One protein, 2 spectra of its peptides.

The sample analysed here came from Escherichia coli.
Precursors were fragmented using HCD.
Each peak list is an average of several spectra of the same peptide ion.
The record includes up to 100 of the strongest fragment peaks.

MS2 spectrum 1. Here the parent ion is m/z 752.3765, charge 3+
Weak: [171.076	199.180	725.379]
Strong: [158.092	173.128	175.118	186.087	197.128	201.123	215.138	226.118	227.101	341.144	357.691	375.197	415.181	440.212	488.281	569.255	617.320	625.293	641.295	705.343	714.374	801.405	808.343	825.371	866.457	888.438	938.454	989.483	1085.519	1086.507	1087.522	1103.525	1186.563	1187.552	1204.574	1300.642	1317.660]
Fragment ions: 175.118 [y1]; 375.197 [y3]; 488.281 [y4]; 617.320 [y5]; 714.374 [y6]; 357.691 [y6^2]; 801.405 [y7]; 888.438 [y8]; 989.483 [y9]; 1103.525 [y10]; 1204.574 [y11]; 1317.660 [y12]; 186.087 [b2]; 625.293 [b6]; 825.371 [b8]; 938.454 [b9]; 1085.519 [y10-H2O]; 1086.507 [y10-NH3]; 1186.563 [y11-H2O]; 1187.552 [y11-NH3]; 1300.642 [y12-NH3]; 808.343 [b8-NH3]; 158.092 [a2]; 197.128 [int(LT-H2O)]; 215.138 [int(LT)]; 226.118 [int(PQ)]; 227.101 [int(PE)]; 341.144 [int(PQD)]; 415.181 [int(DVEA)]; 440.212 [int(PQDV)]; 569.255 [int(PQDVE)]; 1087.522 [y10-NH3 13C]
Top hit: NAPQDVEAILTNTSSPEIAER, 99%

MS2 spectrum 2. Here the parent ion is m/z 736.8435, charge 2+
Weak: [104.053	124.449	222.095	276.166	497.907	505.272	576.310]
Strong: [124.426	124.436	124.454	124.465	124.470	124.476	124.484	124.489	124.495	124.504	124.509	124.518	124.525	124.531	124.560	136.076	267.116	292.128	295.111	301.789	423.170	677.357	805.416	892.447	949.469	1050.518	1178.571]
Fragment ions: 276.166 [y2]; 505.272 [y4]; 576.310 [y5]; 677.357 [y6]; 805.416 [y8]; 892.447 [y9]; 949.469 [y10]; 1050.518 [y11]; 1178.571 [y12]; 295.111 [b2]; 423.170 [b3]; 267.116 [a2]; 104.053 [Imm-M]; 136.076 [Imm-Y]
Top hit: MYQTGSGATATQTR, 99%

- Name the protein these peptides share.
  Protein TraG (traG, P33790).

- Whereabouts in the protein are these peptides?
  MYQTGSGATATQTR (487-500), NAPQDVEAILTNTSSPEIAER (769-789).

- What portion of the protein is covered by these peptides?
  Coverage: 35 of 938 residues, 4%.